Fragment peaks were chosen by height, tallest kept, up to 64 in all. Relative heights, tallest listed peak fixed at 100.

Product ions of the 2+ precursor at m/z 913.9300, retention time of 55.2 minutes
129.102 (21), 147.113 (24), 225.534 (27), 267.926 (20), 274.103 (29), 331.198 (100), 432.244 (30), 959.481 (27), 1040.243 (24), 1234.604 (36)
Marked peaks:
y3 331.198
y11 1234.604
y4 432.244
int. SGE 274.103
y9 959.481
y1 147.113
a2 129.102
Leading candidate: GVSGEYFQDNNLATPSK
Conf.: 90%
Modified residues: none; Share of listed intensity explained: 79%; Bonds covered: 5 of 16; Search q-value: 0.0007; Protein match: Short-chain dehydrogenase TIC 32, chloroplastic (A0A3Q7FH53); Residues: 712-728; Organism: Solanum lycopersicum; Neutral mass: 1825.845 Da; Order not fixed by the main ion series: G1-Y6, F7-Q8, D9-A13, P15-S16

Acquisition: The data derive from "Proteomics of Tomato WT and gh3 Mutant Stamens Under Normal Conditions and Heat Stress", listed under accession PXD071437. Sample source (organism): Solanum lycopersicum. Digest: trypsin. The mass spectrometer used for acquisition was Q Exactive.